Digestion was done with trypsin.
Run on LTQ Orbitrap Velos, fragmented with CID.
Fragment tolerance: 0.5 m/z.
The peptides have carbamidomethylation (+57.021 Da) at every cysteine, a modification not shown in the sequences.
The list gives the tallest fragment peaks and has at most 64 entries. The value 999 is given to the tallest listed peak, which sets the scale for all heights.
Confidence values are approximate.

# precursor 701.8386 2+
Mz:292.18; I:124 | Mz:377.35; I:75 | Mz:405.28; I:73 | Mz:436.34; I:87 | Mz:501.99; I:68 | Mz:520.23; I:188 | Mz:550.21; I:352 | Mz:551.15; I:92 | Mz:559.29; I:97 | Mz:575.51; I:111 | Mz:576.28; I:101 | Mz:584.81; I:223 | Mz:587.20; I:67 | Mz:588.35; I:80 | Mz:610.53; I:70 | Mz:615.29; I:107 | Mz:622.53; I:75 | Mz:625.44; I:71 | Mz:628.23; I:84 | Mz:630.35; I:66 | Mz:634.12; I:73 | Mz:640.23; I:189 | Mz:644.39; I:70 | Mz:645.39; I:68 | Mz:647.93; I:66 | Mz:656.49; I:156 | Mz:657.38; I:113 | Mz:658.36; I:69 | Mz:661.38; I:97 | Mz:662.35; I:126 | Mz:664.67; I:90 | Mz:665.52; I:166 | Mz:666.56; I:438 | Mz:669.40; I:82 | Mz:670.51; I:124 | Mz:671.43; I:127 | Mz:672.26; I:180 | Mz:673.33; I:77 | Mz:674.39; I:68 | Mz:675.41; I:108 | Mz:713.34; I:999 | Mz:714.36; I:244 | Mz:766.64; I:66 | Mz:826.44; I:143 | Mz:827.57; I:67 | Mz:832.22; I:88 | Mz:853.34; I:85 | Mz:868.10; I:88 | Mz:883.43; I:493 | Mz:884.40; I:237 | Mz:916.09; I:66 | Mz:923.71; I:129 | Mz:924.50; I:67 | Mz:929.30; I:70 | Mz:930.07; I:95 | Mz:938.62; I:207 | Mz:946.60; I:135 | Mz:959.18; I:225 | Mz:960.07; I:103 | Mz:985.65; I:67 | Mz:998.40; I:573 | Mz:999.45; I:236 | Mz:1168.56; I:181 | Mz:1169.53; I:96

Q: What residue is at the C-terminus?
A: The residue is arginine (R).

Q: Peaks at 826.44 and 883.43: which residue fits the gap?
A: With a residue mass of 57.02, glycine (G) matches the gap of 56.99.

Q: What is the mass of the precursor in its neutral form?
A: A neutral mass of 1401.663 Da follows from (m/z − 1.00728) × 2.

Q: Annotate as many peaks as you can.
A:
m/z 436.34: y3 +NFR
m/z 550.21: y4 +N
m/z 713.34: y5 +Y
m/z 826.44: y6 +L
m/z 883.43: y7 +G
m/z 998.40: y8 +D
m/z 1168.56: y10 +GL
m/z 584.81: y10^2+
m/z 666.56: y11^2+ +Y
m/z 292.18: b3 +AYG
m/z 405.28: b4 +L
m/z 520.23: b5 +D
m/z 853.34: b8 +GLY
m/z 559.29: b6-H2O
m/z 672.26: b7-H2O
m/z 377.35: a4
m/z 662.35: a7
m/z 551.15: y4 isotope
m/z 714.36: y5 isotope
m/z 827.57: y6 isotope
m/z 884.40: y7 isotope
m/z 999.45: y8 isotope
m/z 1169.53: y10 isotope

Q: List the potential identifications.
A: AYGLDGLYNNFR
Chance of being right: 0.99
Lower-ranked matches: -

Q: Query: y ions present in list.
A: y3, y4, y5, y6, y7, y8, y10 and y11.